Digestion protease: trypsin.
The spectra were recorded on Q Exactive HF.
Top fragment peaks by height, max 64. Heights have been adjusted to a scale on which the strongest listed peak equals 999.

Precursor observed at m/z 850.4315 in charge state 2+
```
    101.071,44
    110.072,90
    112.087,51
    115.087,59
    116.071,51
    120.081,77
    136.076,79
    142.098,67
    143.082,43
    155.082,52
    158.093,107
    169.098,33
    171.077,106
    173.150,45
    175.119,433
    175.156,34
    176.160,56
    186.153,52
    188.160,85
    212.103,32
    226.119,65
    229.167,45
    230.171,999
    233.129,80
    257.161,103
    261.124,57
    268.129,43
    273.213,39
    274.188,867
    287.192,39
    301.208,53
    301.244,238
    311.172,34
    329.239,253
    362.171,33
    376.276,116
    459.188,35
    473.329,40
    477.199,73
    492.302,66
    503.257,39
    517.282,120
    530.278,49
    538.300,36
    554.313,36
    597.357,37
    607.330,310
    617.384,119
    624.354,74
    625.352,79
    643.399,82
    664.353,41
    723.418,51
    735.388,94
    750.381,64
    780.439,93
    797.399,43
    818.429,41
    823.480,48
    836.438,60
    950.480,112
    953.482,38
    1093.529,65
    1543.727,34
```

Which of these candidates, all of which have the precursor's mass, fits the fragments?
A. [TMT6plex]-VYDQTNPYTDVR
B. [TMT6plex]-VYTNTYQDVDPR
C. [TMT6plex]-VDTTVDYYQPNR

Answer: A ([TMT6plex]-VYDQTNPYTDVR).

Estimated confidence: 0.99
Fragment assignments: imm(Q) 101.071; imm(R-NH3) 112.087; imm(Y) 136.076; y1-NH3 158.093; y1 175.119; internal NP 212.103; intact tag 230.171; internal PY-CO 233.129; y2-NH3 257.161; internal PY 261.124; y2 274.188; a1 301.244; b1 329.239; internal PYT 362.171; internal DQTN 459.188; internal PYTD 477.199; b2 492.302; b3 607.330; b4 735.388; y6 750.381; b5-H2O 818.429; b5 836.438; b6 950.480; y9 1093.529